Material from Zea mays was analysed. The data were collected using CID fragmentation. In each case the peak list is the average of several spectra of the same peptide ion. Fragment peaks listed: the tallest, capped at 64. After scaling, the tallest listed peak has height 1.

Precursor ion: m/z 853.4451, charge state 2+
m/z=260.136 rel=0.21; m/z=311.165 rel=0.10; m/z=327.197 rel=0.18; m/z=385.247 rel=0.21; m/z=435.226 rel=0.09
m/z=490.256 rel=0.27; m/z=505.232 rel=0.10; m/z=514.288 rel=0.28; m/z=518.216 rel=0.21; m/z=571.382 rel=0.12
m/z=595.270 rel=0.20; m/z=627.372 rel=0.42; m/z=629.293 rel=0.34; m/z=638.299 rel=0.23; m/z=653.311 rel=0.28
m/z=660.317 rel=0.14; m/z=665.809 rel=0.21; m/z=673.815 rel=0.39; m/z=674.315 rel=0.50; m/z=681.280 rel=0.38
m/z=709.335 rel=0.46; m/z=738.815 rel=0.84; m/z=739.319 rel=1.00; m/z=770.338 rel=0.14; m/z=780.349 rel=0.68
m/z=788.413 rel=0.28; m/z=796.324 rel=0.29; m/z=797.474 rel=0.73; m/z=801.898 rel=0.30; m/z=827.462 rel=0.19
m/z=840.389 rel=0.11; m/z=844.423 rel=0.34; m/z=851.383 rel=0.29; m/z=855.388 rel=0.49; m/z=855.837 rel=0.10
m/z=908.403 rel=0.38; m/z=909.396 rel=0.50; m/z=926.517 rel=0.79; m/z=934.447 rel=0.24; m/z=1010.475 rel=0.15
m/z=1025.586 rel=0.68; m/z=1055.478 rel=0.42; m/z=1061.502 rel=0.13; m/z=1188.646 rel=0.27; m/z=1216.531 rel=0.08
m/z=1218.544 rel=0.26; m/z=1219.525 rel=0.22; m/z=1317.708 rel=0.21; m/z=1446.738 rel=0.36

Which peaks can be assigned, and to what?
y_3 +IPR	385.247
y_4 +E	514.288
y_5 +I	627.372
y_7 +GL	797.474
y_8 +E	926.517
y_9 +V	1025.586
y_10 +Y	1188.646
y_11 +E	1317.708
y_12 +E	1446.738
b_2 +MK	260.136
b_4 +EE	518.216
b_5 +Y	681.280
b_6 +V	780.349
b_7 +E	909.396
b_9-H2O	1061.502
b_12-NH3²⁺	709.335
p-H2O²⁺	844.423

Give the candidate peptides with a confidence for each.
MKEEYVEGLIEIPR 99%

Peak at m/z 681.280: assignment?
The ion b_5 gives the peak at m/z 681.280; it corresponds to the first 5 residues (MKEEY), charge 1+.

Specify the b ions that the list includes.
b2, b4, b5, b6 and b7.

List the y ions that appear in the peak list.
y3, y4, y5, y7, y8, y9, y10, y11 and y12.